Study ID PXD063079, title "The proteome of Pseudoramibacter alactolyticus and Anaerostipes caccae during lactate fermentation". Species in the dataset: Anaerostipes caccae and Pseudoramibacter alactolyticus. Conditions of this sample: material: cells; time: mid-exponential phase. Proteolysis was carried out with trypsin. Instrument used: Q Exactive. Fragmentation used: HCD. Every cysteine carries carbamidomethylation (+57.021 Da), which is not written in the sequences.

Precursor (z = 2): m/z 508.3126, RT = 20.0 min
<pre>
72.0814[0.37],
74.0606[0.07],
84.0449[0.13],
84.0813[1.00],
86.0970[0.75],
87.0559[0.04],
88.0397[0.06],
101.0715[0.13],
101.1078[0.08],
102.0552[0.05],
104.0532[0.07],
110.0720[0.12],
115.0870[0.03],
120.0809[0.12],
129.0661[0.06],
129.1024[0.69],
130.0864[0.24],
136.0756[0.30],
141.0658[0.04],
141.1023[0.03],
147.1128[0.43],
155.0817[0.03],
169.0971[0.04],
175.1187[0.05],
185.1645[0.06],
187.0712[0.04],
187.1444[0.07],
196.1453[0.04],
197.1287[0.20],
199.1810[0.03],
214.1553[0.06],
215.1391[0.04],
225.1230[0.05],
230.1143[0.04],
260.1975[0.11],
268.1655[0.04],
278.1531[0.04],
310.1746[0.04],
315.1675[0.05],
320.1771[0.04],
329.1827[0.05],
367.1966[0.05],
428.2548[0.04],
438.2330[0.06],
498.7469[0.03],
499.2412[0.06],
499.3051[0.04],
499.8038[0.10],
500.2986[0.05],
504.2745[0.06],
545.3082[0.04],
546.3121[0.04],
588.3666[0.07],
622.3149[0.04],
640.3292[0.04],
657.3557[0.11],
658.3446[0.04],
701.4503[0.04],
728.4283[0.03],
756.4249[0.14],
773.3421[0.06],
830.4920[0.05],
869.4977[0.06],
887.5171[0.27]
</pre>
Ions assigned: 147.1128 y1; 260.1975 y2; 588.3666 y5; 701.4503 y6; 830.4920 y7; 887.5171 y8; 315.1675 b3; 428.2548 b4; 657.3557 b6; 329.1827 b6²⁺; 756.4249 b7; 869.4977 b8; 129.1024 y1-H2O; 130.0864 y1-NH3; 169.0971 b2-NH3; 640.3292 b6-NH3; 320.1771 b6-H2O²⁺; 101.1078 a1; 728.4283 a7; 499.3051 parent-H2O²⁺; 499.8038 parent-NH3²⁺; 187.0712 internal GE; 187.1444 internal LT-CO; 197.1287 internal LT-H2O; 215.1391 internal LT; 230.1143 internal TQ; 72.0814 immonium V; 74.0606 immonium T; 84.0449 immonium E-H2O; 84.0813 immonium K-NH3; 86.0970 immonium L/I; 101.0715 immonium Q; 102.0552 immonium E
Peptide candidates:
  KGELTQVLK - 0.99
Elemental formula: C45H82N12O14; Intensity explained: 75%; Bond coverage: 7 of 8; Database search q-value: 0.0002; Source protein: Phenylalanine--tRNA ligase alpha subunit (pheS, B0MJ28); Residues: 65-73; Residues whose order the peaks leave open: T5-Q6